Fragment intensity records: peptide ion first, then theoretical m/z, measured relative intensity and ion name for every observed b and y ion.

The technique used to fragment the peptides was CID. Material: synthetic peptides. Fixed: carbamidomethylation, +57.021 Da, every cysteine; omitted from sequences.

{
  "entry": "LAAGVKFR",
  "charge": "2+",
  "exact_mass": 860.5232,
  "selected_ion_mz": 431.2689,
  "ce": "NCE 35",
  "peak_mz": [175.119, 185.128, 256.166, 275.179, 303.690, 313.187, 322.187, 339.208, 344.213, 374.727, 412.255, 450.282, 540.350, 549.351, 606.372, 677.409, 687.419, 748.446],
  "I": [2, 13, 3, 1, 7, 2, 7, 100, 1, 51, 4, 19, 1, 6, 23, 38, 2, 5],
  "ion": ["y1", "b2", "b3", "y4 2+", "y5 2+", "b4", "y2", "y6 2+", "b7 2+", "y7 2+", "b5", "y3", "b6", "y4", "y5", "y6", "b7", "y7"]
}

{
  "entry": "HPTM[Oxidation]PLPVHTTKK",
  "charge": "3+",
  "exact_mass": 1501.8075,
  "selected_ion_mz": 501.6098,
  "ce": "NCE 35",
  "peak_mz": [147.113, 235.119, 239.155, 242.105, 275.208, 290.631, 307.685, 336.167, 347.173, 357.219, 376.255, 395.699, 405.745, 445.234, 462.287, 477.303, 483.202, 510.814, 513.763, 564.287, 580.255, 584.331, 614.362, 634.855, 678.858, 683.382, 693.339, 713.430, 790.392, 810.483, 889.460, 923.567, 1020.620, 1026.519, 1127.567, 1167.655, 1228.614, 1268.703],
  "I": [1, 34, 1, 4, 2, 9, 6, 1, 16, 1, 1, 3, 16, 2, 3, 9, 73, 4, 4, 2, 2, 5, 11, 39, 18, 69, 7, 3, 1, 100, 3, 1, 6, 1, 1, 1, 1, 1],
  "ion": ["y1", "b2", "y4 2+", "b4 2+", "y2", "b5 2+", "y5 2+", "b3", "b6 2+", "y6 2+", "y3", "b7 2+", "y7 2+", "b8 2+", "y8 2+", "y4", "b4", "y9 2+", "b9 2+", "b10 2+", "b5", "y10 2+", "y5", "y11 2+", "b12 2+", "y12 2+", "b6", "y6", "b7", "y7", "b8", "y8", "y9", "b9", "b10", "y10", "b11", "y11"]
}

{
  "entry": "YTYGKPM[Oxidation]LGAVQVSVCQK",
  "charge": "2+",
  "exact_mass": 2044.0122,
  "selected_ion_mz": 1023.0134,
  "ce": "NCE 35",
  "peak_mz": [428.182, 435.202, 485.203, 514.250, 534.270, 538.282, 599.302, 613.298, 621.302, 668.342, 710.351, 716.868, 720.371, 756.382, 780.915, 805.916, 809.426, 848.429, 857.386, 890.958, 941.482, 947.498, 949.961, 970.470, 1075.556, 1098.529, 1188.641, 1197.597, 1325.656, 1335.676, 1424.724, 1432.729, 1511.756, 1560.824, 1610.825, 1617.845, 1770.855],
  "I": [3, 16, 7, 1, 6, 5, 2, 26, 35, 2, 3, 7, 11, 1, 7, 1, 14, 22, 3, 28, 5, 9, 4, 14, 20, 4, 10, 16, 9, 2, 15, 100, 4, 1, 8, 3, 1],
  "ion": ["b3", "y3", "b4", "b9 2+", "y4", "y10 2+", "b11 2+", "b5", "y5", "y12 2+", "b6", "y13 2+", "y6", "b14 2+", "y14 2+", "b15 2+", "y15 2+", "y7", "b7", "y16 2+", "y17 2+", "y8", "b17 2+", "b8", "y10", "b10", "y11", "b11", "b12", "y12", "b13", "y13", "b14", "y14", "b15", "y15", "b16"]
}